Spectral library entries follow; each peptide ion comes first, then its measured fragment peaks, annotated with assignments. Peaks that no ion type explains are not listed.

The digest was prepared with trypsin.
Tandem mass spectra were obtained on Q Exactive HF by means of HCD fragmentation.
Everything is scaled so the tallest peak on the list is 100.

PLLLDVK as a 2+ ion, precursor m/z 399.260
MZ=183.149|INT=100.0 [a2] MZ=246.181|INT=82.2 [y2] MZ=211.144|INT=73.2 [b2] MZ=147.113|INT=66.1 [y1] MZ=129.102|INT=53.8 [y1-H2O] MZ=587.377|INT=30.3 [y5] MZ=130.087|INT=27.3 [y1-NH3] MZ=342.201|INT=26.2 [LLD internal] MZ=199.180|INT=25.2 [LL-CO internal] MZ=324.229|INT=24.6 [b3]
MZ=227.176|INT=24.1 [LL internal] MZ=700.461|INT=22.4 [y6] MZ=361.210|INT=16.6 [y3] MZ=552.339|INT=12.0 [b5] MZ=474.291|INT=11.1 [y4] MZ=228.172|INT=10.8 [y2-H2O] MZ=441.270|INT=6.1 [LLDV internal] MZ=455.286|INT=5.7 [LLLD internal] MZ=328.189|INT=5.1 [LDV internal] MZ=437.312|INT=4.9 [b4]
P(correct): 0.99

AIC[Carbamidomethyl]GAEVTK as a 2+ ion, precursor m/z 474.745
MZ=157.134|INT=100.0 [a2] MZ=764.362|INT=49.6 [y7] MZ=133.043|INT=36.4 [C(cam) immonium] MZ=185.128|INT=25.7 [b2] MZ=147.113|INT=24.0 [y1] MZ=129.103|INT=23.7 [y1-H2O] MZ=604.330|INT=23.2 [y6] MZ=248.160|INT=17.7 [y2] MZ=347.229|INT=15.2 [y3] MZ=130.086|INT=15.2 [y1-NH3]
MZ=289.096|INT=15.0 [C[Carbamidomethyl]GA internal] MZ=418.140|INT=12.4 [C[Carbamidomethyl]GAE internal] MZ=101.072|INT=12.3 [GA-CO internal] MZ=382.683|INT=11.7 [y7^2] MZ=129.066|INT=9.8 [GA internal] MZ=102.056|INT=7.5 [E immonium]
P(correct): 0.99

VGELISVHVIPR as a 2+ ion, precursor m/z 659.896
MZ=807.482|INT=100.0 [y7] MZ=286.139|INT=67.7 [b3] MZ=920.566|INT=48.2 [y8] MZ=621.383|INT=46.6 [y5] MZ=272.172|INT=36.5 [y2] MZ=157.097|INT=29.4 [b2] MZ=300.153|INT=25.7 [GEL internal] MZ=399.224|INT=25.3 [b4] MZ=385.255|INT=24.1 [y3] MZ=720.451|INT=21.4 [y6]
MZ=484.322|INT=18.1 [y4] MZ=371.228|INT=16.0 [a4] MZ=460.788|INT=14.9 [y8^2] MZ=102.055|INT=14.2 [E immonium] MZ=110.072|INT=13.9 [H immonium] MZ=187.071|INT=13.0 [GE internal] MZ=610.362|INT=10.8 [y11^2] MZ=1033.655|INT=10.8 [y9] MZ=243.133|INT=10.7 [EL internal] MZ=404.245|INT=9.9 [y7^2]
MZ=517.328|INT=9.6 [y9^2] MZ=1219.718|INT=9.4 [y11] MZ=175.119|INT=8.9 [y1]
P(correct): 0.99

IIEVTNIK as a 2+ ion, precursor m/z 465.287
MZ=199.180|INT=100.0 [a2] MZ=703.399|INT=64.6 [y6] MZ=129.102|INT=28.3 [y1-H2O] MZ=227.175|INT=23.2 [b2] MZ=147.113|INT=18.5 [y1] MZ=816.485|INT=17.7 [y7] MZ=574.355|INT=16.8 [y5] MZ=475.287|INT=15.9 [y4] MZ=374.239|INT=15.4 [y3] MZ=444.208|INT=10.7 [EVTN internal]
MZ=685.387|INT=9.9 [y6-H2O] MZ=260.197|INT=9.4 [y2] MZ=130.086|INT=8.1 [y1-NH3]
P(correct): 0.99

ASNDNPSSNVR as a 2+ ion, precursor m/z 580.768
MZ=659.348|INT=100.0 [y6] MZ=175.119|INT=24.7 [y1] MZ=773.390|INT=21.4 [y7] MZ=230.078|INT=15.2 [ND internal] MZ=562.297|INT=15.0 [y5] MZ=330.178|INT=12.1 [y6^2] MZ=888.414|INT=11.6 [y8] MZ=159.077|INT=10.4 [b2] MZ=475.263|INT=9.3 [y4] MZ=141.066|INT=9.2 [b2-H2O]
MZ=202.083|INT=8.9 [SN internal] MZ=131.082|INT=8.5 [a2] MZ=388.148|INT=7.9 [b4] MZ=1002.462|INT=6.3 [y9] MZ=317.110|INT=6.1 [SND internal] MZ=274.189|INT=4.8 [y2] MZ=642.321|INT=4.7 [y6-NH3] MZ=158.093|INT=4.3 [y1-NH3] MZ=388.229|INT=4.2 [y3] MZ=344.121|INT=4.1 [NDN internal]
MZ=485.167|INT=3.9 [b5-NH3] MZ=641.343|INT=3.9 [y6-H2O] MZ=299.101|INT=3.4 [SND-H2O internal] MZ=273.121|INT=3.2 [b3]
P(correct): 0.99

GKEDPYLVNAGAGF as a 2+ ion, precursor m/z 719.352
MZ=223.108|INT=100.0 [y2] MZ=166.086|INT=90.2 [y1] MZ=120.081|INT=71.4 [F immonium] MZ=186.087|INT=35.3 [NA internal] MZ=430.193|INT=28.3 [b4] MZ=803.386|INT=23.4 [b7] MZ=902.461|INT=22.0 [b8] MZ=243.109|INT=19.0 [NAG internal] MZ=261.124|INT=18.3 [PY internal] MZ=314.146|INT=18.2 [NAGA internal]
MZ=136.076|INT=17.5 [Y immonium] MZ=186.123|INT=17.0 [b2] MZ=374.207|INT=13.7 [PYL internal] MZ=129.066|INT=13.6 [AG internal] MZ=690.308|INT=11.9 [b6] MZ=1215.591|INT=11.7 [b12] MZ=294.143|INT=10.8 [y3] MZ=233.128|INT=10.6 [PY-CO internal] MZ=1016.497|INT=9.7 [b9] MZ=422.203|INT=9.4 [y5]
MZ=257.124|INT=9.1 [AGAG internal] MZ=351.165|INT=8.9 [y4] MZ=1144.555|INT=8.3 [b11] MZ=214.119|INT=8.3 [VN internal] MZ=775.399|INT=8.2 [a7] MZ=618.277|INT=8.1 [y7-NH3] MZ=297.155|INT=6.9 [b3-H2O] MZ=333.154|INT=6.9 [y4-H2O] MZ=473.275|INT=5.9 [PYLV internal] MZ=200.102|INT=5.8 [AGA internal]
P(correct): 0.99